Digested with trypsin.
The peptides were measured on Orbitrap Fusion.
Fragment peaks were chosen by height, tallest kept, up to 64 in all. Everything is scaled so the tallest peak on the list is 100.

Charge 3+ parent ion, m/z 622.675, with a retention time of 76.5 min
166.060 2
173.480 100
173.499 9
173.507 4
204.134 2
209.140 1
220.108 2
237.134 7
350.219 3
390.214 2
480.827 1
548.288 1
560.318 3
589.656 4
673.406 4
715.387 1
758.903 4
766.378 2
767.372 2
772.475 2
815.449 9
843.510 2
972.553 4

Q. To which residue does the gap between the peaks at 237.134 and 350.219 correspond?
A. The gap equals 113.085 and corresponds to leucine or isoleucine (L/I), which has a residue mass of 113.084.

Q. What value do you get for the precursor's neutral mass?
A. The neutral mass is 1865.003 Da, from (m/z − 1.00728) × 3.

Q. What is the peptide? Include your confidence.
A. VHLSAEEKEAVLGLWGK (prob. 99%)

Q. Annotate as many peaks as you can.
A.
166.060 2 unassigned
173.480 100 unassigned
173.499 9 unassigned
173.507 4 unassigned
204.134 2 y2
209.140 1 a2
220.108 2 unassigned
237.134 7 b2
350.219 3 b3
390.214 2 y3
480.827 1 unassigned
548.288 1 unassigned
560.318 3 y5
589.656 4 y16^3+
673.406 4 y6
715.387 1 y13^2+
758.903 4 y14^2+
766.378 2 b7
767.372 2 unassigned
772.475 2 y7
815.449 9 y15^2+
843.510 2 y8
972.553 4 y9